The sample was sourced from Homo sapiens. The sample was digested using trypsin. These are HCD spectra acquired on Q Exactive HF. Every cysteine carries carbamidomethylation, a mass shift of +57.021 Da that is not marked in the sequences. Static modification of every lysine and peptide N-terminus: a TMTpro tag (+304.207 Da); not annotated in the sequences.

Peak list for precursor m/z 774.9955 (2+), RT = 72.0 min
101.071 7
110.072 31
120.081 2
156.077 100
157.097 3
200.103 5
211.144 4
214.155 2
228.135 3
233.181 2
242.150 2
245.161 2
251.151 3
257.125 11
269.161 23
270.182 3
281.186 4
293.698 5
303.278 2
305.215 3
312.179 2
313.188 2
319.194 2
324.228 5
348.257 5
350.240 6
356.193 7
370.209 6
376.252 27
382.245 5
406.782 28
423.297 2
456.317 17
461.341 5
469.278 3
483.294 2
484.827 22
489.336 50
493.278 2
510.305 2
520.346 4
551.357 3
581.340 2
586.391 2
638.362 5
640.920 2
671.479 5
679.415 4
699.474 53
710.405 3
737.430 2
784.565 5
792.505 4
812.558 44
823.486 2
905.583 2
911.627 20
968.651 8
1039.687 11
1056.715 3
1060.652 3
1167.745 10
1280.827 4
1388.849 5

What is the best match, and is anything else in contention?
ALPLIVGAQLIH - 0.99

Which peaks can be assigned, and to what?
101.07 imm. Q; 110.07 imm. H; 156.08 y1; 157.10 internal-VG; 200.10 internal-AQ; 211.14 internal-LP; 214.16 internal-QL-CO; 228.14 internal-VGA; 242.15 internal-QL; 251.15 y2-H2O; 257.13 internal-GAQ; 269.16 y2; 270.18 internal-IVG; 305.22 tag ion; 313.19 internal-AQL; 324.23 internal-LPL; 348.26 a1; 356.19 internal-VGAQ; 370.21 internal-GAQL; 376.25 b1; 382.25 y3; 423.30 internal-PLIV; 461.34 a2; 489.34 b2; 493.28 y4-NH3; 510.31 y4; 551.36 internal-PLIVGA; 581.34 y5; 586.39 b3; 638.36 y6; 671.48 a4; 699.47 b4; 737.43 y7; 784.57 a5; 812.56 b5; 911.63 b6; 968.65 b7; 1039.69 b8; 1060.65 y10; 1167.75 b9; 1280.83 b10